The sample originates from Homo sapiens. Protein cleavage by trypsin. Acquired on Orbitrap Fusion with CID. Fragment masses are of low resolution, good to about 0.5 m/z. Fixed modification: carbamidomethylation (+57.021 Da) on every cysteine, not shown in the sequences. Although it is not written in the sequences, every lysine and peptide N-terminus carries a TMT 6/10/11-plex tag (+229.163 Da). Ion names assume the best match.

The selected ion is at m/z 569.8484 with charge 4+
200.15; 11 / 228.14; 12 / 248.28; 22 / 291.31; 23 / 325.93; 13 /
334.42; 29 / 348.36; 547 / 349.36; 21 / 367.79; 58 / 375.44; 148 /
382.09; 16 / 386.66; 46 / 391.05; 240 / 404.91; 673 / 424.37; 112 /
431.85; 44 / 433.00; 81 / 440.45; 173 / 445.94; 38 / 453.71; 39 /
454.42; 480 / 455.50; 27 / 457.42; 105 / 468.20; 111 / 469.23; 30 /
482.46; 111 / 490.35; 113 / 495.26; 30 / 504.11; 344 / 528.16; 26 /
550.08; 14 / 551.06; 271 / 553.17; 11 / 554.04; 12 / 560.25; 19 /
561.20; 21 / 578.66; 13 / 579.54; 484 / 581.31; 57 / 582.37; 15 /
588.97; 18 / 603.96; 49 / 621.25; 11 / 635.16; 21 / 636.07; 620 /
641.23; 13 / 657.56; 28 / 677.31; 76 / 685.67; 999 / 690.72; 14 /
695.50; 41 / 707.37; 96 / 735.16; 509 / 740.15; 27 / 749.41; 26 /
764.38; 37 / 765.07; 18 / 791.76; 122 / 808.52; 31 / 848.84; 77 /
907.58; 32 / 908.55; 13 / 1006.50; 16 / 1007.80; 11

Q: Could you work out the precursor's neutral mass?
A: Subtract 1.00728 from the m/z and multiply the result by 4: 2275.364 Da.

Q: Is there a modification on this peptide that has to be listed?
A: No reportable modification.

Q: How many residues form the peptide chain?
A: Length: 16 residues.

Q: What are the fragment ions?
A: y8++ at 482.46 | b2 at 440.45 | b7++ at 579.54 | b8++ at 657.56 | b9++ at 707.37 | b10++ at 735.16 | b14++ at 907.58 | y7++ or b8-H2O+++ at 433.00

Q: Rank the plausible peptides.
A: LPKGVGFRVGGETGSK (prob. 0.95)

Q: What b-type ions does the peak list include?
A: b2, b7, b8, b9, b10 and b14.

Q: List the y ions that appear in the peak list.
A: y8.

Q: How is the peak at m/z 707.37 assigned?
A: Identity of m/z 707.37: b9++ - the first 9 residues (LPKGVGFRV), charge 2+.